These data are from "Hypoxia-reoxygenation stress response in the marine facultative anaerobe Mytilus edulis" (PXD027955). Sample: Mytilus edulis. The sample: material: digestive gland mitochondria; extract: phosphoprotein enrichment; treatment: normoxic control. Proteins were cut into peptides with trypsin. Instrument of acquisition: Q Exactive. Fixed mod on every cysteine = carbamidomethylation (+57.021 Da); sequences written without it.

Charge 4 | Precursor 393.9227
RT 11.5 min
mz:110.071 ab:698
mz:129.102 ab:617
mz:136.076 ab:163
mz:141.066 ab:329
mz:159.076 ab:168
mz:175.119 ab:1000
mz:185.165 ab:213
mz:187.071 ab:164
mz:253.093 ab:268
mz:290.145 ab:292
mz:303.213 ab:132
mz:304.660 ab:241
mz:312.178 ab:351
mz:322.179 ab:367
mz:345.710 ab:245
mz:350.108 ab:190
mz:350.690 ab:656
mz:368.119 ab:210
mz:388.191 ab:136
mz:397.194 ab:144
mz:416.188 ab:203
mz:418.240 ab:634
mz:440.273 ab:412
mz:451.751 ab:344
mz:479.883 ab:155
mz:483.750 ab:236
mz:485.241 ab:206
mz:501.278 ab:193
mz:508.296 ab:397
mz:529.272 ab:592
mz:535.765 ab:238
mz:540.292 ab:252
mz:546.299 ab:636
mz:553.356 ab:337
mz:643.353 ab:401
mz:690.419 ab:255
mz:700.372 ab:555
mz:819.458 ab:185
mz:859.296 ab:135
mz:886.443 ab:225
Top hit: ADDHTM[+15.9949]GEGPQKDR
Probability: 0.99
Molecular formula: C61H97N21O26S | Theoretical neutral mass: 1571.6634 Da | Precursor error: -1.1 ppm | Taxon: Mytilus edulis | Precursor neutral mass: 1571.662 Da
Assigned peaks: y1 175.119, y2 290.145, y3 418.240, y4 546.299, y5 643.353, y5^2+ 322.179, y6 700.372, y6^2+ 350.690, y8 886.443, b2 187.071, y4-NH3 529.272, a2 159.076, internal DH 253.093, internal DDH 368.119, H immonium 110.071